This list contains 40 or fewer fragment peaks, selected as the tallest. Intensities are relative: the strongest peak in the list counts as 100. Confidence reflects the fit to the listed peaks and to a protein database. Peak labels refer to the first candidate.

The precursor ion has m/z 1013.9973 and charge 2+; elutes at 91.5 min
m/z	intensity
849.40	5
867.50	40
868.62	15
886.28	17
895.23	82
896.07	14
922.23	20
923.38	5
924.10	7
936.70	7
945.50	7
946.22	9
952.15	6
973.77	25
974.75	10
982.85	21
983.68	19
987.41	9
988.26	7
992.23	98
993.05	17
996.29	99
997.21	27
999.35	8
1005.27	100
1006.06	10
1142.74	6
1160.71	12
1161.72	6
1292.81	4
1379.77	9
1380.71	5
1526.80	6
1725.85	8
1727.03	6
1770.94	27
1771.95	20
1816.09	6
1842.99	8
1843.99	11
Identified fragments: 849.40 is y6-H2O, 867.50 is y6, 868.62 is y6 M+1, 886.28 is y13-H2O^2, 895.23 is y13^2, 922.23 is b14^2, 936.70 is y14-H2O^2, 945.50 is y14^2, 1005.27 is parent-H2O^2, 1142.74 is b9-H2O, 1160.71 is b9, 1161.72 is b9 M+1, 1292.81 is y9-H2O, 1379.77 is y10-H2O, 1526.80 is y11-H2O, 1770.94 is y13-H2O, 1771.95 is y13-H2O M+1, 1842.99 is b14, 1843.99 is b14 M+1
Plausible peptides:
* HTPFFSNYR[Label:13C(6)15N(4)]PQFYFR[Label:13C(6)15N(4)] (80%)
* something unlisted (20%)

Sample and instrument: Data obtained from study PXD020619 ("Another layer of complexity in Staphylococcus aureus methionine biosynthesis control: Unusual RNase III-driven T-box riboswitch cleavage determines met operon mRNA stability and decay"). Sample organism: Staphylococcus aureus subsp. aureus str. Newman. Peptides were produced with trypsin as the protease. The fragments were produced by CID. MS2 resolution: low (0.5 m/z tolerance).